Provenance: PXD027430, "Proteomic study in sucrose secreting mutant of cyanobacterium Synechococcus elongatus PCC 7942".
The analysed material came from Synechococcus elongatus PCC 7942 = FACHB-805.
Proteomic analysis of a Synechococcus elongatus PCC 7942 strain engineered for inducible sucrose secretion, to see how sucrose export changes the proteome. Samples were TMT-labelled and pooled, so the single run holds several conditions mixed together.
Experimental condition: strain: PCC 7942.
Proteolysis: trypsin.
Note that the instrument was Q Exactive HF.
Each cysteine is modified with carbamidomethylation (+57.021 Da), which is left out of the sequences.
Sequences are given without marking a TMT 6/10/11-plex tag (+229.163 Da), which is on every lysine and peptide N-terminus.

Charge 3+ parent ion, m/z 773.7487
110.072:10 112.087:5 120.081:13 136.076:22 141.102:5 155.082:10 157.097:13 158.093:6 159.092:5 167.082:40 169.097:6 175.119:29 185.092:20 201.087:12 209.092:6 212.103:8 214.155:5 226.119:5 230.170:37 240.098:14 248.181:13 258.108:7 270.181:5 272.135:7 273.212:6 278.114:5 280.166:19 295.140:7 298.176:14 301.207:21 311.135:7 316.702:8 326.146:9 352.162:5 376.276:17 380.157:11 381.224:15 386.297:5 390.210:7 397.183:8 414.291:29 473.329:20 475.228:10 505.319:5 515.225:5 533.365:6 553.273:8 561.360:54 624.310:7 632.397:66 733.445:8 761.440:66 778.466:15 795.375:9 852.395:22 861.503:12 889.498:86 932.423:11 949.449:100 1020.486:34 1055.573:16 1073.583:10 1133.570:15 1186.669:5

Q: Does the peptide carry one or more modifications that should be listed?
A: Modifications to report: none.

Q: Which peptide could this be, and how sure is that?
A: ALFAEQPSLIAPGGNAYTNR
Conf.: high
Other possibilities: -

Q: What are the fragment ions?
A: {"y9": 949.45, "b6": 889.50, "b4": 632.40, "b5": 761.44, "b3": 561.36, "int PS-H2O": 167.08, "tag ion": 230.17, "y10": 1020.49, "b2": 414.29, "y1": 175.12, "immonium Y": 136.08, "y8": 852.40, "b1": 301.21, "int PS": 185.09, "int PSL-H2O": 280.17, "b8-H2O": 1055.57, "y11": 1133.57, "int EQ-H2O": 240.10, "int PSL": 298.18, "immonium F": 120.08, "int PS-CO": 157.10, "int AE": 201.09, "a6": 861.50, "y9-NH3": 932.42, "y9²⁺": 475.23, "b8": 1073.58, "int PG": 155.08, "int PGGN": 326.15, "y7": 795.38, "y4": 553.27, "int PGGNA": 397.18, "int PGG": 212.10, "a5": 733.45, "y2-NH3": 272.14, "int EQ": 258.11, "y5": 624.31, "y3": 390.21, "int AP": 169.10, "y1-NH3": 158.09, "a3": 533.37, "a1": 273.21, "int AP-CO": 141.10, "a2": 386.30, "b9": 1186.67, "int QP": 226.12, "immonium R-NH3": 112.09}

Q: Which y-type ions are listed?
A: y1, y3, y4, y5, y7, y8, y9, y10 and y11.

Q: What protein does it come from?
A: C-phycocyanin beta subunit (cpcB1, P06539), residues 59 to 78.

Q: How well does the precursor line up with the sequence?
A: The theoretical value, m/z 773.7480, yields a relative error of +0.9 ppm.

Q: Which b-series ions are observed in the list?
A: b1, b2, b3, b4, b5, b6, b8 and b9.